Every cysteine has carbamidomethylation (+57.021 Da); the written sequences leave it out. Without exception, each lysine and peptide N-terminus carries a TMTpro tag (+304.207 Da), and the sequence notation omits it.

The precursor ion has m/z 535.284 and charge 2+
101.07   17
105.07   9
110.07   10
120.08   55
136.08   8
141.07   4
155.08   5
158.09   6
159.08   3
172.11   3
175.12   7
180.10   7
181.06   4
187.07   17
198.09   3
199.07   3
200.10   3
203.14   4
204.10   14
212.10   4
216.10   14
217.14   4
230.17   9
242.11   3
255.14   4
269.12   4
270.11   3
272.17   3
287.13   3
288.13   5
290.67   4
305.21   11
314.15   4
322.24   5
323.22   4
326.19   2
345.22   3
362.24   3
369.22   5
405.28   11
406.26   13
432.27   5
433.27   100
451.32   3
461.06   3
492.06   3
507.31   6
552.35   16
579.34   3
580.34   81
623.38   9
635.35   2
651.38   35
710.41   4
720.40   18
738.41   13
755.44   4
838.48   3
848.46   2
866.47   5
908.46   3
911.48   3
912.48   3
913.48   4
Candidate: QFASQAN (prob. 0.95)
Modifications: only the fixed ones
Formula: C40[13C]7H73N11[15N]2O15
Monoisotopic mass: 1068.5525 Da
Share of listed intensity explained: 72%
Backbone bonds with an ion: 5 of 6
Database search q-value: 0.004
Neutral mass: 1068.553 Da
Peptide ends: one end was not made by the enzyme
Ions assigned:
- Q immonium, 101.07
- F immonium, 120.08
- AS-18 internal, 141.07
- AS internal, 159.08
- QA-28 internal, 172.11
- y2-17, 187.07
- SQ-18 internal, 198.09
- QA internal, 200.10
- y2, 204.10
- SQ internal, 216.10
- ASQ-18 internal, 269.12
- ASQ internal, 287.13
- cleaved tag, 305.21
- y3-18, 314.15
- a1, 405.28
- b1, 433.27
- a2, 552.35
- b2, 580.34
- a3, 623.38
- b3, 651.38
- a4, 710.41
- b4-18, 720.40
- b4, 738.41
- a5, 838.48
- b5-18, 848.46
- b5, 866.47

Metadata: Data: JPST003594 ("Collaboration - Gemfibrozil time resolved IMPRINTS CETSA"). Derived from Homo sapiens. PC3 cells treated with gemfibrozil or DMSO, heat-challenged at several temperatures, soluble proteins digested, TMT16 labelled and pooled per temperature, fractionated offline, analysed on a Q Exactive. Sample details: strain: PC3; fraction: 7. The enzyme used for digestion was trypsin. Measured on Q Exactive (HCD).